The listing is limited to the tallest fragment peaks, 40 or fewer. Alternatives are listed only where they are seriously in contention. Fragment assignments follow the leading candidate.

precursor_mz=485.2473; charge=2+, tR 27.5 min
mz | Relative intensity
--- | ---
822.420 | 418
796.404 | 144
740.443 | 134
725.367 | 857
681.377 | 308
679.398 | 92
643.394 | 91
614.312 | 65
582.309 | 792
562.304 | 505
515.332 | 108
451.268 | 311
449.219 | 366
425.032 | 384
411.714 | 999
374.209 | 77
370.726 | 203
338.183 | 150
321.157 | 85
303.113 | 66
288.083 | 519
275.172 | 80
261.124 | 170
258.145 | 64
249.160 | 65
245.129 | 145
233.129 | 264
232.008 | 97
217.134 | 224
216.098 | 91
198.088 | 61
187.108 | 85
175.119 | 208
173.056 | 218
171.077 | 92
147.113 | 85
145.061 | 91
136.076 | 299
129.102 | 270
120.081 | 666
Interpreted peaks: 147.113 y_1 +K, 275.172 y_2 +Q, 449.219 y_3 +C(pam), 562.304 y_4 +L, 725.367 y_5 +Y, 822.420 y_6 +P, 411.714 y_6²⁺, 245.129 b_2 +FP, 129.102 y_1-H2O, 258.145 y_2-NH3, 217.134 a_2, 233.129 internal-PY-CO, 261.124 internal-PY, 303.113 internal-C(pam)Q, 374.209 internal-PYL, 120.081 imm F, 136.076 imm Y
Rank 1: FPYLC(pam)QK - fairly high
Stretches of unproven order: none

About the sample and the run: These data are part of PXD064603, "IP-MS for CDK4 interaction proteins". The analysed material came from Homo sapiens. Enzyme used for proteolysis: trypsin. Instrument: Orbitrap Fusion Lumos (fragmentation by HCD).